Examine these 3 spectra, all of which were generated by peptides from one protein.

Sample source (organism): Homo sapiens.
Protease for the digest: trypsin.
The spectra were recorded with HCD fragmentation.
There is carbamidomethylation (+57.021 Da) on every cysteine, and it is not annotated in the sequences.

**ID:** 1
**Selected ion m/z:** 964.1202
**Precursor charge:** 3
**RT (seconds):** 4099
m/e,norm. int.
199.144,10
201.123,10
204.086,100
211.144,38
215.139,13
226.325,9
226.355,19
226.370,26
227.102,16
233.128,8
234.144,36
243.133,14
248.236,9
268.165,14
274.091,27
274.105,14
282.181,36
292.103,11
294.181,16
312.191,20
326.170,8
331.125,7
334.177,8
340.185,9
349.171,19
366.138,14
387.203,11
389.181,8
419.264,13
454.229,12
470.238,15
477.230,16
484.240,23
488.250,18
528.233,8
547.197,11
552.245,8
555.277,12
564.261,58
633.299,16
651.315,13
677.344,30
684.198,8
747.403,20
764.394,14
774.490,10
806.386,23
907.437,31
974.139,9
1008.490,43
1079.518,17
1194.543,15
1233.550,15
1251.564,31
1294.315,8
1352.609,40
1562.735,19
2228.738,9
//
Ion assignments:
* 201.123 = b2+
* 211.144 = int PL
* 215.139 = int LT
* 227.102 = int EP
* 234.144 = y2+
* 243.133 = int EL
* 274.105 = int SGE
* 282.181 = b3-H2O+
* 294.181 = int PLT-H2O
* 312.191 = int PLT
* 331.125 = int SQD
* 334.177 = int SVF
* 340.185 = int EPL
* 349.171 = y3+
* 477.230 = y4+
* 484.240 = int PLTGD
* 555.277 = int PLTGDA
* 564.261 = y5+
* 677.344 = y6+
* 764.394 = b7-H2O+
* 806.386 = y7+
* 907.437 = y8+
* 1008.490 = y9+
* 1079.518 = y10+
* 1194.543 = y11+
* 1233.550 = y12-H2O+
* 1251.564 = y12+
* 1352.609 = y13+
* 1562.735 = y15+
Candidate sequences:
  ISVFATYSSGEGEPLTGDATTELSQDSK	confident, 99%

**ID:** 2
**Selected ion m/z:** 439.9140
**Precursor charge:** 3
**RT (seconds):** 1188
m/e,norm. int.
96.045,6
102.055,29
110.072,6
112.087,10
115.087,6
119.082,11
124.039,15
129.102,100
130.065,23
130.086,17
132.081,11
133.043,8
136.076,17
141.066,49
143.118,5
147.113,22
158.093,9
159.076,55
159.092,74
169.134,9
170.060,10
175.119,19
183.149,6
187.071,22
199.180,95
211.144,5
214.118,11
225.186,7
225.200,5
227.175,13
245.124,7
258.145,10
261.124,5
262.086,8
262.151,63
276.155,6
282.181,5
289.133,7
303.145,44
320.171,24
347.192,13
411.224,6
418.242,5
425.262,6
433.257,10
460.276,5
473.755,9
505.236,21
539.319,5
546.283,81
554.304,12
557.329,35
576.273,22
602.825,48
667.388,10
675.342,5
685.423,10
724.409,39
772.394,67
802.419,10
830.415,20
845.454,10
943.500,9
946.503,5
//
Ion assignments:
* 102.055 = imm(E)
* 112.087 = imm(R-NH3)
* 136.076 = imm(Y)
* 158.093 = y1-NH3+
* 175.119 = y1+
* 199.180 = a2+
* 227.175 = b2+
* 245.124 = y2-NH3+
* 262.151 = y2+
* 433.257 = int IYR
* 505.236 = y5+
* 546.283 = y10++
* 576.273 = y6+
* 602.825 = y11++
* 675.342 = y7+
* 772.394 = y8+
Candidate sequences:
  IIYRPVAGGESR	confident, 99%

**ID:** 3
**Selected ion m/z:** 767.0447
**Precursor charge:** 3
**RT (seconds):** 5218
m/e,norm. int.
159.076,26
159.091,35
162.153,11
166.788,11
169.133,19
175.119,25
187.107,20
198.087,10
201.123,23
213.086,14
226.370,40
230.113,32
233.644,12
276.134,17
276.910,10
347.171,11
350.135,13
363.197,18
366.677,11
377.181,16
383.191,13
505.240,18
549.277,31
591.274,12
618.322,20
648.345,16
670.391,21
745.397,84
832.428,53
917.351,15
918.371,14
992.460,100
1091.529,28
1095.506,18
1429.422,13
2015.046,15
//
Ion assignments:
* 159.076 = b2+
* 159.091 = imm(W)
* 175.119 = y1+
* 230.113 = b3+
* 276.134 = int FQ
* 347.171 = int AFQ
* 350.135 = int SFD
* 363.197 = y3+
* 377.181 = b4+
* 505.240 = b5+
* 549.277 = y4+
* 618.322 = b6+
* 648.345 = y5+
* 745.397 = y6+
* 832.428 = y7+
* 992.460 = y8+
* 1091.529 = y9+
* 1095.506 = b10+
Candidate sequences:
  SAAFQIQSFDIVCSPVWTSR	confident, 99%

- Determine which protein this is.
  Collagen alpha-1(XII) chain (COL12A1, Q99715).